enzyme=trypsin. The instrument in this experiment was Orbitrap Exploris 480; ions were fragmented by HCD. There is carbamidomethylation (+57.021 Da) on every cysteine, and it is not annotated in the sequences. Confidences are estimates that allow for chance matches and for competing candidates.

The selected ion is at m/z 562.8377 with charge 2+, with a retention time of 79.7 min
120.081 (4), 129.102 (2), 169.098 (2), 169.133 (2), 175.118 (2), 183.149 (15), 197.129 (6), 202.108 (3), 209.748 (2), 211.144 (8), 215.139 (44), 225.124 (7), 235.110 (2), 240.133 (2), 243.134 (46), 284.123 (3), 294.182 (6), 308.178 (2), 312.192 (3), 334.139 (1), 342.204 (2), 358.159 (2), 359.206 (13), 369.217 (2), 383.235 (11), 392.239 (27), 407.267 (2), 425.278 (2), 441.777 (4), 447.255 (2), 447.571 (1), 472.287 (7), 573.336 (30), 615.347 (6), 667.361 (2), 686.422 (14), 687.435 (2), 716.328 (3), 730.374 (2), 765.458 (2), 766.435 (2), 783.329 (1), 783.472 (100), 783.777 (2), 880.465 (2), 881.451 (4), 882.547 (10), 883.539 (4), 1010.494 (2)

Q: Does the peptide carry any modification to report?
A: None.

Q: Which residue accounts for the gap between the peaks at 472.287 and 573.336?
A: The difference is 101.049, which corresponds to threonine (T), residue mass 101.048.

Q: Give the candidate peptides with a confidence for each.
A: EIVPLTIPSR
Reliability: 99%

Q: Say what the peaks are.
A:
m/z 169.133: internal-VP-CO
m/z 175.118: y1
m/z 183.149: internal-PL-CO
m/z 197.129: internal-VP
m/z 211.144: internal-PL
m/z 215.139: a2
m/z 225.124: b2-H2O
m/z 243.134: b2
m/z 294.182: internal-PLT-H2O
m/z 312.192: internal-PLT
m/z 342.204: b3
m/z 359.206: y3
m/z 383.235: y7-H2O^2
m/z 392.239: y7^2
m/z 425.278: internal-PLTI
m/z 441.777: y8^2
m/z 472.287: y4
m/z 573.336: y5
m/z 686.422: y6
m/z 765.458: y7-H2O
m/z 766.435: y7-NH3
m/z 783.472: y7
m/z 882.547: y8

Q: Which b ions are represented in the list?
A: b2 and b3.

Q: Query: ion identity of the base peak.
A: The peak at m/z 783.472 belongs to y7, i.e. the last 7 residues (PLTIPSR), charge 1+.